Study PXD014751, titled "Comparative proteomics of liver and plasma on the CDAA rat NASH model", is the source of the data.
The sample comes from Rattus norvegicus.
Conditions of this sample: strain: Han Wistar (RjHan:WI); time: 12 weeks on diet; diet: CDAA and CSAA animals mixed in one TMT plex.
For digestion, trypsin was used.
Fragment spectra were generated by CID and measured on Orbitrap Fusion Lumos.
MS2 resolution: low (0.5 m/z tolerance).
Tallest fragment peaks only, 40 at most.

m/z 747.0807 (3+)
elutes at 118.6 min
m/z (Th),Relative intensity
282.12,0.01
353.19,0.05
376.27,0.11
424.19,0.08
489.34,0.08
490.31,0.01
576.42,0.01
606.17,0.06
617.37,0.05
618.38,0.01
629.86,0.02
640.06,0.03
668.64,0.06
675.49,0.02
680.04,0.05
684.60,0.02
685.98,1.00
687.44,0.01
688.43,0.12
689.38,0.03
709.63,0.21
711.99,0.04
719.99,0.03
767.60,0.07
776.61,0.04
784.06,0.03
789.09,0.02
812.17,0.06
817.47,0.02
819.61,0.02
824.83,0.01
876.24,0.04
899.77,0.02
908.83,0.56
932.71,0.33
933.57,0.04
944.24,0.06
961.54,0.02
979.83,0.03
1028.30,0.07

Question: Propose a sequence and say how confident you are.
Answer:
* [+42.0106]-AAPAAPAAEEK[+229.1629]GSEAQLK[+229.1629], probability 0.99

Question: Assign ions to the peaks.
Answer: 376.27 y1 +K[+229.1629] | 489.34 y2 +L | 617.37 y3 +Q | 688.43 y4 +A | 817.47 y5 +E | 961.54 y7 +GS | 908.83 y13 2+ | 944.24 y14 2+ +A | 979.83 y15 2+ +A | 1028.30 y16 2+ +P | 685.98 y16 3+ | 709.63 y17 3+ +A | 282.12 b3 +[+42.0106]-AAP | 353.19 b4 +A | 424.19 b5 +A | 640.06 b11 2+ | 668.64 b12 2+ +G | 711.99 b13 2+ +S | 776.61 b14 2+ +E | 812.17 b15 2+ +A | 932.71 b17 2+ +QL | 490.31 y2 isotope | 618.38 y3 isotope | 689.38 y4 isotope

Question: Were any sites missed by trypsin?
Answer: The count is 1, after K11.